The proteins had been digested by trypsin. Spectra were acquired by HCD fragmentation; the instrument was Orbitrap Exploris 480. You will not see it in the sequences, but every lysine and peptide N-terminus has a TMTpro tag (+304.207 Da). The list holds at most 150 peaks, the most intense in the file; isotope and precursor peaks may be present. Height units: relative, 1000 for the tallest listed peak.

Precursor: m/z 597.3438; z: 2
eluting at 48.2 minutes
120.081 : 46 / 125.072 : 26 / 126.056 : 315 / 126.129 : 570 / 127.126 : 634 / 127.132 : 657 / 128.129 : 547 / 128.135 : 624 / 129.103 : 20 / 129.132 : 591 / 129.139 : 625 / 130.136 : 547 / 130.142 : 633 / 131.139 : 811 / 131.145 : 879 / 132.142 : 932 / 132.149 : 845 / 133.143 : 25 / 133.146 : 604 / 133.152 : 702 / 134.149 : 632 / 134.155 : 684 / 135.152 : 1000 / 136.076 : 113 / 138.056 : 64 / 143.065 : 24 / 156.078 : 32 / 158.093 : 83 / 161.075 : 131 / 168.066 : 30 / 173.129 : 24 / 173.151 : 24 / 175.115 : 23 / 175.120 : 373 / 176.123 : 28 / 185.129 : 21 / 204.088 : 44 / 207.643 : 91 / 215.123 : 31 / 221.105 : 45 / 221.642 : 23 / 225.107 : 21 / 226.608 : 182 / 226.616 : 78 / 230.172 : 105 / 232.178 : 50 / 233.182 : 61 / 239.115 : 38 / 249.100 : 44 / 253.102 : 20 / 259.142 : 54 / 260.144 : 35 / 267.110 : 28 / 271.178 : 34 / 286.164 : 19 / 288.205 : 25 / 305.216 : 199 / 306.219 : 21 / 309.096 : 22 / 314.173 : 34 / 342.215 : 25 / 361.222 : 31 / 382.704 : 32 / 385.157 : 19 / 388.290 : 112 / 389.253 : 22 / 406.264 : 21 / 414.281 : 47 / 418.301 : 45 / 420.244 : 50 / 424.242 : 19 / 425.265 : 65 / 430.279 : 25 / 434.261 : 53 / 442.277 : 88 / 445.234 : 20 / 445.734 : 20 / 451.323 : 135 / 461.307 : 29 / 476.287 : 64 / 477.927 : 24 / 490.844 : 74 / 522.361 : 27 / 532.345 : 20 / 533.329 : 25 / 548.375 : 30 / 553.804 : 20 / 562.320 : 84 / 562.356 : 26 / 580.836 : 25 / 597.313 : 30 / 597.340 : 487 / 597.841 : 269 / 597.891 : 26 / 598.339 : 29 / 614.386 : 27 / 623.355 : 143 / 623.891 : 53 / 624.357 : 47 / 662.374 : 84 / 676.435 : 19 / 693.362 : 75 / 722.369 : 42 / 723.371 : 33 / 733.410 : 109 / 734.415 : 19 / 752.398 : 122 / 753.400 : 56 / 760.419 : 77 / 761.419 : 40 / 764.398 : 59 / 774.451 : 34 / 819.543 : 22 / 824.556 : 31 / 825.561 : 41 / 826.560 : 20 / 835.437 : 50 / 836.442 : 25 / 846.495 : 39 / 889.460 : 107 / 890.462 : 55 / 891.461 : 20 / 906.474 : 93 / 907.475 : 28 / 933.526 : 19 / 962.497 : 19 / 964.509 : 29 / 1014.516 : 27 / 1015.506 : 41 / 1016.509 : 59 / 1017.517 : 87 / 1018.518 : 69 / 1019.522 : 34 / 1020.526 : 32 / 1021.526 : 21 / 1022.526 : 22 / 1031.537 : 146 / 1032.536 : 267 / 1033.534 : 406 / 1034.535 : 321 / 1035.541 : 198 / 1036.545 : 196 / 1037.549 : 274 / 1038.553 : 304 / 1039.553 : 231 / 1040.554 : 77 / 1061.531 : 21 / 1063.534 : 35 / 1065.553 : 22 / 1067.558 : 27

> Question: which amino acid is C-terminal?
R = arginine.

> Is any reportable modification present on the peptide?
Nope.

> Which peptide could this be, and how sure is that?
EQMAAALR, probability 90%

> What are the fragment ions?
y1 (175.120), y2 (288.205), y4 (430.279), y7 (760.419), b1 (434.261), b2 (562.320), b3 (693.362), b4 (764.398), b5 (835.437), b6 (906.474), y1-NH3 (158.093), y2-NH3 (271.178), y3-NH3 (342.215), a1 (406.264), precursor 2+ (597.340), intact tag (305.216), reporter ion (126.129), reporter ion (127.126), reporter ion (127.132), reporter ion (128.129), reporter ion (128.135), reporter ion (129.132), reporter ion (129.139), reporter ion (130.136), reporter ion (130.142), reporter ion (131.139), reporter ion (131.145), reporter ion (132.142), reporter ion (132.149), reporter ion (133.143), reporter ion (133.146), reporter ion (133.152), reporter ion (134.149), reporter ion (134.155), reporter ion (135.152), y1 M+1 (176.123), intact tag M+1 (306.219), precursor 2+ M+1 (597.841), precursor 2+ M+2 (598.339), y7 M+1 (761.419), b5 M+1 (836.442), b6 M+1 (907.475)